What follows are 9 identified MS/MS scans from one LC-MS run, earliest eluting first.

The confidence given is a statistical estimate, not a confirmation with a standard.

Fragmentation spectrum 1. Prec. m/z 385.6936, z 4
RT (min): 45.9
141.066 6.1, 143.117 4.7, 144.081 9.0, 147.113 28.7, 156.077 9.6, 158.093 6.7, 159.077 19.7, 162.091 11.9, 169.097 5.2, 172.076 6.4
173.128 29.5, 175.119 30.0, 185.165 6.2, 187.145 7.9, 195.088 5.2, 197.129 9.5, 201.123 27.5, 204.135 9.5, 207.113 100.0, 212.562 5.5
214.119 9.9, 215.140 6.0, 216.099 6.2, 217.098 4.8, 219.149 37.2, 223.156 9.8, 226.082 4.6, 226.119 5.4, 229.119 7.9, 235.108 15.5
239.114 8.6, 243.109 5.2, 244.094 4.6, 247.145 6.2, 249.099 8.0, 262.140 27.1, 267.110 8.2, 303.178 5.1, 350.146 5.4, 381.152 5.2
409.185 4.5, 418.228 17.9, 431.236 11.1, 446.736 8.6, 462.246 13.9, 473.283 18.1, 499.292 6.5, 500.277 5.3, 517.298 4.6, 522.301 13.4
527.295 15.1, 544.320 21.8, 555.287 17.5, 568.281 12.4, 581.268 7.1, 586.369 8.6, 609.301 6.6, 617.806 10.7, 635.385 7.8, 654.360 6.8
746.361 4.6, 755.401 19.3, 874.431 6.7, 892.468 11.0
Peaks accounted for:
147.113: y1 +K
262.140: y2 +D
418.228: y4 +GV
555.287: y5 +H
654.360: y6 +V
755.401: y7 +T
892.468: y8 +H
446.736: y8++
568.281: y10++ +NE
617.806: y11++ +V
159.077: b2 +AS
609.301: y11-NH3++
141.066: b2-H2O
581.268: b11-H2O++
381.152: int NEH
409.185: int HGVD
Possible sequences: {"ASFVNEHTVHGVDK": 0.99}
Precursor mass error: -1.6 ppm
Protein match: Thioredoxin reductase 2, mitochondrial (Txnrd2, Q9Z0J5)
Residues: 161-174

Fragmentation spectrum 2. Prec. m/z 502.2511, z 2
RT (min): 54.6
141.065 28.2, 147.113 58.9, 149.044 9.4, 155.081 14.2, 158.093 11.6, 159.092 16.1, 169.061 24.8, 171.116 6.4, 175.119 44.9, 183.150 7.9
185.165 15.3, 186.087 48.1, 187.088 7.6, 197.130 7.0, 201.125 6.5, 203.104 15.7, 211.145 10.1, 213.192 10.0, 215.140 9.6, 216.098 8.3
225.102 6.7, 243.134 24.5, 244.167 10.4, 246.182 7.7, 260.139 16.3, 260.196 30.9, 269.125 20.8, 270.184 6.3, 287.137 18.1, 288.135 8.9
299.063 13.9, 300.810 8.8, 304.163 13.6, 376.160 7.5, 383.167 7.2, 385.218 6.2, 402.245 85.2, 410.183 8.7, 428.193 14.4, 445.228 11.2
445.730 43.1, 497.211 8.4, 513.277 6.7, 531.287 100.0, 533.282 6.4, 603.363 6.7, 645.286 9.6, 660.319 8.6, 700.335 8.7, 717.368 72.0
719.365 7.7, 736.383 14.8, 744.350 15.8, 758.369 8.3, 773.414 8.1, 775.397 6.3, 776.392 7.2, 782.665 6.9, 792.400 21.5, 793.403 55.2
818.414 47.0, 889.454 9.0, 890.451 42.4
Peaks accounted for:
175.119: y1 +R
402.245: y4 +GGI
531.287: y5 +E
717.368: y6 +W
818.414: y7 +T
186.087: b2 +AN
287.137: b3 +T
385.218: y4-NH3
513.277: y5-H2O
700.335: y6-NH3
169.061: b2-NH3
269.125: b3-H2O
158.093: a2
216.098: int NT
260.139: int TW-CO
288.135: int TW
159.092: imm W
187.088: b2 13C
Possible sequences: {"ANTWEGGIR": 0.99}
Precursor mass error: -0.6 ppm
Protein match: Steryl-sulfatase (Sts, P15589)
Residues: 368-376

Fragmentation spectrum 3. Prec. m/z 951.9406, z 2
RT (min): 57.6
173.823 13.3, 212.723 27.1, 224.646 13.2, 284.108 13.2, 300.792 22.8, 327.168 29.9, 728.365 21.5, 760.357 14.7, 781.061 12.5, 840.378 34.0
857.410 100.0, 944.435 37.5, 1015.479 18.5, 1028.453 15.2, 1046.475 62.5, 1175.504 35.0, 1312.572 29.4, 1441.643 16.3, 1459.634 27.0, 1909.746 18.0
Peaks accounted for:
760.357: y7
857.410: y8 +P
944.435: y9 +S
1015.479: y10 +A
1175.504: y11 +C[Carbamidomethyl]
1312.572: y12 +H
1459.634: y13 +F
728.365: b7
1046.475: b10 +C[Carbamidomethyl]AS
1441.643: b14
840.378: y8-NH3
327.168: b4-H2O
1028.453: b10-H2O
Possible sequences: {"GVSTVFHC[Carbamidomethyl]ASPPSNSNNK": 0.90}
Precursor mass error: -1.2 ppm
Protein match: Sterol-4-alpha-carboxylate 3-dehydrogenase, decarboxylating (Nsdhl, Q5PPL3)
Residues: 86-103

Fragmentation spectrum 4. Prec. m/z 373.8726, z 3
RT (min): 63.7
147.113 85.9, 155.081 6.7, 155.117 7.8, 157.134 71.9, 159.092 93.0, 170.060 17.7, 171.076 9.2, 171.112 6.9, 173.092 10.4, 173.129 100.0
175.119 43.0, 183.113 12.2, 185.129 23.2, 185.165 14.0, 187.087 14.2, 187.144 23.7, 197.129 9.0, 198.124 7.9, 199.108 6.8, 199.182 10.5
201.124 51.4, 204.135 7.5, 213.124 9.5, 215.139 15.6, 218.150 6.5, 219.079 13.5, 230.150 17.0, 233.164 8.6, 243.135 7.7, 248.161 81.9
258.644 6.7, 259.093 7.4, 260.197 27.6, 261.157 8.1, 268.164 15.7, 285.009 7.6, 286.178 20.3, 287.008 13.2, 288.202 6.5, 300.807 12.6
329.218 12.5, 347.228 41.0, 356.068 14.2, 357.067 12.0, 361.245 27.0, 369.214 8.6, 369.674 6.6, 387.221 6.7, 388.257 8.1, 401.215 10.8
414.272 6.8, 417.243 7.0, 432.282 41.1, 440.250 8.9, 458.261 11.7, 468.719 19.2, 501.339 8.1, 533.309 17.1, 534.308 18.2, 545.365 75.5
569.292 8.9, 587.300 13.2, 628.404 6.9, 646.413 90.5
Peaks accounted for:
147.113: y1 +K
248.161: y2 +T
347.228: y3 +V
533.309: y4 +W
329.218: b3 +KSL
458.261: b4 +E
587.300: b5 +E
230.150: y2-H2O
258.644: y4-NH3++
198.124: b2-H2O
199.108: b2-NH3
440.250: b4-H2O
569.292: b5-H2O
159.092: imm W
Possible sequences: {"KSLEEWVTK": 0.99}
Precursor mass error: -1.1 ppm

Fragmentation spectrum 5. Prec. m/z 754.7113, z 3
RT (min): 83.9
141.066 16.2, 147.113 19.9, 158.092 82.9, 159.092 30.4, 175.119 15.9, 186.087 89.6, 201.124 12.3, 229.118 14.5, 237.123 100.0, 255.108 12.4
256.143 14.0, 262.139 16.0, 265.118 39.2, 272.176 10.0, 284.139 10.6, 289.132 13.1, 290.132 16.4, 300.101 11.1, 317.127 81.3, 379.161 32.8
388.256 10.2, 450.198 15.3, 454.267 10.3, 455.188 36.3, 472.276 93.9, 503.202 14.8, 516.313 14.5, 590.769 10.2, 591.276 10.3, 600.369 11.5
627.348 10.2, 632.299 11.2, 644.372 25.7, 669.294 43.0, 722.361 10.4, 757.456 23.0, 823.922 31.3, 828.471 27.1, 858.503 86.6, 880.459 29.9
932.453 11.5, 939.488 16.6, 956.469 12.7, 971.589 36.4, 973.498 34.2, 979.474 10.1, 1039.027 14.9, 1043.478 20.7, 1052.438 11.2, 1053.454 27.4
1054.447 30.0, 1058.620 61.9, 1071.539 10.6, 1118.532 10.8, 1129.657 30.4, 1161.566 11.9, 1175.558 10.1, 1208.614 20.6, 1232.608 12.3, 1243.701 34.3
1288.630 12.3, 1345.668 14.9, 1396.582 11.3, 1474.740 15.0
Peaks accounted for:
147.113: y1 +K
262.139: y2 +D
472.276: y4 +PL
600.369: y5 +K
828.471: y7 +PM
1071.539: y9 +DQ
1208.614: y10 +H
1345.668: y11 +H
823.922: y14++ +STI
880.459: y15++ +L
973.498: y16++ +W
1039.027: y17++ +M
186.087: b2 +NA
317.127: b3 +M
503.202: b4 +W
454.267: y4-H2O
939.488: y8-NH3
300.101: b3-NH3
158.092: a2
289.132: a3
201.124: int LS
229.118: int LD
159.092: imm W
Possible sequences: {"NAMWLSTIHHDQPMKPLDK": 0.99}
Precursor mass error: +1.6 ppm
Protein match: UDP-glucuronosyltransferase 2B37 (Ugt2b37, P19488)
Residues: 442-460
Looks chimeric with: TYNASITLQQQLK (2+, m/z 754.41): b2 265.118, b3 379.161, y3 388.256, b4 450.198, y4 516.313, y5 644.372, y6 757.456, y7 858.503, y8 971.589, y9 1058.620, y10 1129.657, y11 1243.701

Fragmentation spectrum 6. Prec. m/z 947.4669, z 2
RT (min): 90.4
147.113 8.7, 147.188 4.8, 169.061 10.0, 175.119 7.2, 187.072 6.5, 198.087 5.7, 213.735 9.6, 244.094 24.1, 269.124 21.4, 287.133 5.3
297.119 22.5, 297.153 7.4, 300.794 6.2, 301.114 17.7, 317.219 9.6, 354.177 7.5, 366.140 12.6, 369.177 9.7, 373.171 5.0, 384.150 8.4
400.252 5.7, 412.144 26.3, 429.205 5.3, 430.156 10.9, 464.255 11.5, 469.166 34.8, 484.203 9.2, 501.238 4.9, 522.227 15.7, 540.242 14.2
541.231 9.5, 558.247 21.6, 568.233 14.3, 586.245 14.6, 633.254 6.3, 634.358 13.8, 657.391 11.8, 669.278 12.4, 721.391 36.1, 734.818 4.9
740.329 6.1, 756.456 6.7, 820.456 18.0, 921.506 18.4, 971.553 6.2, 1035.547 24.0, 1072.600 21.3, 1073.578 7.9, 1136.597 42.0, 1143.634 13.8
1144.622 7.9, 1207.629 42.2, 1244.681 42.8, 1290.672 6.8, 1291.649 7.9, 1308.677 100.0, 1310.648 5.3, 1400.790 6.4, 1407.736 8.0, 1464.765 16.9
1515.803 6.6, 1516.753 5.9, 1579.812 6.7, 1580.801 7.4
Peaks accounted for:
147.113: y1 +K
317.219: y3 +GL
464.255: y4 +M[Oxidation]
634.358: y6 +GL
721.391: y7 +S
820.456: y8 +V
921.506: y9 +T
1035.547: y10 +N
1136.597: y11 +T
1207.629: y12 +A
1308.677: y13 +T
1407.736: y14 +V
1464.765: y15 +G
1579.812: y16 +D
187.072: b2 +EG
244.094: b3 +G
430.156: b5 +AD
586.245: b7 +GV
400.252: y4-CH4SO
657.391: y7-CH4SO
756.456: y8-CH4SO
971.553: y10-CH4SO
1072.600: y11-CH4SO
1143.634: y12-CH4SO
1244.681: y13-CH4SO
1290.672: y13-H2O
1291.649: y13-NH3
1515.803: y16-CH4SO
169.061: b2-H2O
297.119: b4-H2O
412.144: b5-H2O
469.166: b6-H2O
568.233: b7-H2O
669.278: b8-H2O
740.329: b9-H2O
558.247: a7
269.124: int ATN-H2O
287.133: int ATN
301.114: int GGAD
373.171: int DGVT
Possible sequences: {"EGGADGVTATNTVSGLM[Oxidation]GLK": 0.99}
Precursor mass error: +2.3 ppm

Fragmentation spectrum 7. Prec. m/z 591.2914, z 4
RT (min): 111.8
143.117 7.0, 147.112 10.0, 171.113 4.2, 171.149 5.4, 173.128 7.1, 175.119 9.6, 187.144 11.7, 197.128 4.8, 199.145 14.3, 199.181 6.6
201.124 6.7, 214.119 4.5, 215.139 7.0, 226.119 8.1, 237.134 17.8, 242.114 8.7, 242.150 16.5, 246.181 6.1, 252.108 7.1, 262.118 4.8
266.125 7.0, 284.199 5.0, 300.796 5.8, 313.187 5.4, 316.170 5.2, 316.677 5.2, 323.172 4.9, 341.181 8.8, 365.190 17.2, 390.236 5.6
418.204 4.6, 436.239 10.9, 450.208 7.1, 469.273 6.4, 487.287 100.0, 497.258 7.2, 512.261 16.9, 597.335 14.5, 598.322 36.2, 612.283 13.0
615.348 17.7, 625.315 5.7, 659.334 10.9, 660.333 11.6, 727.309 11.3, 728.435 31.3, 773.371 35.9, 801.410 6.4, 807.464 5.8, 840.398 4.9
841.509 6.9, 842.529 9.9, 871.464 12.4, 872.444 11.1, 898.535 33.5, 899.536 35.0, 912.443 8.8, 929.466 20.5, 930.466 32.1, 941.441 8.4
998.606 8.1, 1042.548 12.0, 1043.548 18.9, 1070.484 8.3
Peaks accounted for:
175.119: y1 +R
418.204: y3 +QD
612.283: y5 +GH
727.309: y6 +D
840.398: y7 +L
941.441: y8 +T
1070.484: y9 +E
450.208: b4
365.190: b7-H2O++
171.113: a2
Possible sequences: {"TPHNPISLAM[Oxidation]TLETLDGHQDR": 0.90}
Precursor mass error: -0.8 ppm
Protein match: O-phosphoseryl-tRNA(Sec) selenium transferase (Sepsecs, A6IJH3)
Residues: 366-386
Looks chimeric with: VHQFFNVGLIQPGSVK (3+, m/z 590.66): y1 147.112, b2 237.134, y2 246.181, y4 390.236, y5 487.287, b4 512.261, y6 615.348, b6 773.371, y8 841.509, b7 872.444, y9 898.535, b8 929.466, b9 1042.548

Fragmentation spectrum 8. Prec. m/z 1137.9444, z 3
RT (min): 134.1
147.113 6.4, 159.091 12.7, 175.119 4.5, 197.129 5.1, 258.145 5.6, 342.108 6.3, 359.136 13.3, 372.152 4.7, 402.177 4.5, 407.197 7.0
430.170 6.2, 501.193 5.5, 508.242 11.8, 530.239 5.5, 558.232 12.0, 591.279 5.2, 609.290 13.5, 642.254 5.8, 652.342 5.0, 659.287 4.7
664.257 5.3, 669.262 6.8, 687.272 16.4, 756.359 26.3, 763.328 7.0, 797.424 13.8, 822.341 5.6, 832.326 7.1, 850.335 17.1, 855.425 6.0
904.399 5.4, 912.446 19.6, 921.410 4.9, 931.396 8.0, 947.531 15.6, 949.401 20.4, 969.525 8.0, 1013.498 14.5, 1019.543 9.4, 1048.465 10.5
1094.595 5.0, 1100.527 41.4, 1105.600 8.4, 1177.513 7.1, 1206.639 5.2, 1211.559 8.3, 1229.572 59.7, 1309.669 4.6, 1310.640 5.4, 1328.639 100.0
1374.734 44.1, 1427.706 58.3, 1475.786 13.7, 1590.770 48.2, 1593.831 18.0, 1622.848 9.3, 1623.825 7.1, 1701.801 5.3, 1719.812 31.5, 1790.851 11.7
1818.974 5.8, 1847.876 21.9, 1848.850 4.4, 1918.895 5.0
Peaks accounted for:
175.119: y1 +R
652.342: y6
947.531: y9 +PVV
1105.600: y11 +GT
1206.639: y12 +T
1374.734: y14 +PA
1475.786: y15 +T
1622.848: y16 +F
1818.974: y18 +PV
1593.831: b14
797.424: b14++
1019.543: b18++
Possible sequences: {"KRPIHLSFDVDGLDPVFTPATGTPVVGGLSYR": 0.90}
Precursor mass error: +3.7 ppm
Protein match: Arginase-1 (Arg1, P07824)
Residues: 224-255

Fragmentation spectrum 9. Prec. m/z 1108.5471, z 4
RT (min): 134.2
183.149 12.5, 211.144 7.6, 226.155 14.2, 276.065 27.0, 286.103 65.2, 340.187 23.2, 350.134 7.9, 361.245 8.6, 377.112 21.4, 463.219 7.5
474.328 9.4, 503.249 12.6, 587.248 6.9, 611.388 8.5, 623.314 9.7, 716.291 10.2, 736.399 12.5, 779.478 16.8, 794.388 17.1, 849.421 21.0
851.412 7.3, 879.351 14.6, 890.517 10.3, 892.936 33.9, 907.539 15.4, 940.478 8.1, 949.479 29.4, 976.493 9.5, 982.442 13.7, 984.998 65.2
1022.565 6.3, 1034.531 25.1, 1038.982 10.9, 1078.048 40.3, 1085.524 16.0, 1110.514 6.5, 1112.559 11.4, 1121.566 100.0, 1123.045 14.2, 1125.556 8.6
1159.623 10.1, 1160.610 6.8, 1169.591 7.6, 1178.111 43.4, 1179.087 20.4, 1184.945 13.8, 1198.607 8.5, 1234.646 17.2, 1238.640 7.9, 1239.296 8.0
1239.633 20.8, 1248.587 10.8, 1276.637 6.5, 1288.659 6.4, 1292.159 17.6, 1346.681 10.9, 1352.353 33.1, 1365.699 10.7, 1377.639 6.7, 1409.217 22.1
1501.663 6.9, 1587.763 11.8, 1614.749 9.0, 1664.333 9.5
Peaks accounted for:
361.245: y3 +TLK
474.328: y4 +L
611.388: y5 +H
779.478: y7 +PA
907.539: y8 +Q
1022.565: y9 +D
1159.623: y10 +H
1288.659: y11 +E
849.421: y15++
892.936: y16++ +S
949.479: y17++ +L
984.998: y18++ +A
1034.531: y19++ +V
1078.048: y20++ +S
1121.566: y21++ +S
1178.111: y22++ +L
1234.646: y23++ +L
1292.159: y24++ +D
1365.699: y25++ +F
1409.217: y26++ +S
1664.333: y31++
1184.945: y33+++ +PK
1239.296: y34+++ +Y
1352.353: y37+++ +PIE
276.065: b2 +DC[Carbamidomethyl]
377.112: b3 +T
587.248: b5 +PI
716.291: b6 +E
879.351: b7 +Y
1501.663: b13
1614.749: b14 +I
982.442: b17++ +SFD
1038.982: b18++ +L
890.517: y8-NH3
940.478: y17-H2O++
976.493: y18-NH3++
1112.559: y21-H2O++
1169.591: y22-NH3++
183.149: int PI-CO
211.144: int PI
226.155: int PK
340.187: int PIE
350.134: int SFD
463.219: int ISFD
503.249: int PIEY
623.314: int PKPDGQ
1239.633: y34+++ 13C
Possible sequences: {"DC[Carbamidomethyl]TPIEYPKPDGQISFDLLSSVALSGTNHEHDQPAHLTLK": 0.99}
Precursor mass error: +2.3 ppm
Protein match: Electron transfer flavoprotein-ubiquinone oxidoreductase, mitochondrial (Etfdh, Q6UPE1)
Residues: 500-539

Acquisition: The sample was prepared from Rattus norvegicus. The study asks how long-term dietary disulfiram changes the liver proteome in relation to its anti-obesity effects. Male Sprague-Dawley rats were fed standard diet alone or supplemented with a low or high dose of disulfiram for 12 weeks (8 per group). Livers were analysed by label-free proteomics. Recorded for this sample: strain: Sprague-Dawley; material: liver; treatment: none (standard diet alone); dose: 0 mg/kg body weight; medium: standard diet; time: 12 weeks. Digestion of the proteins employed trypsin. Fragmentation by HCD; spectra measured on Q Exactive.